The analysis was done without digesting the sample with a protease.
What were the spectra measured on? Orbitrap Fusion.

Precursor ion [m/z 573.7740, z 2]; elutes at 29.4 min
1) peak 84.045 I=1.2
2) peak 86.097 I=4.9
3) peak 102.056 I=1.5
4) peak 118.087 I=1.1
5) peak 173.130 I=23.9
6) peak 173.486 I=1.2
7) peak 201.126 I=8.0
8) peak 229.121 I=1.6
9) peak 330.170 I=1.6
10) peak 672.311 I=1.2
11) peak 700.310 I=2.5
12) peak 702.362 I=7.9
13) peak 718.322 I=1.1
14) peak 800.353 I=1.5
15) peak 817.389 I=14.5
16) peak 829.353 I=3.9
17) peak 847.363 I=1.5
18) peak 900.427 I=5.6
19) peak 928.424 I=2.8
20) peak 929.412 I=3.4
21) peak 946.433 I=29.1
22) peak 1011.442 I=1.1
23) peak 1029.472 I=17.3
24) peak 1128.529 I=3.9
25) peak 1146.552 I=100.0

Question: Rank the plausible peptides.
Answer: SLEDGRNQEV
Confidence in the match: 99%

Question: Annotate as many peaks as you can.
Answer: y1 118.087, y6 702.362, y7 817.389, y8 946.433, b2 201.126, b3 330.170, b8 900.427, b9 1029.472, y2-H2O 229.121, y8-H2O 928.424, y8-NH3 929.412, a2 173.130, prec 1146.552, E-H2O immonium 84.045, L/I immonium 86.097, E immonium 102.056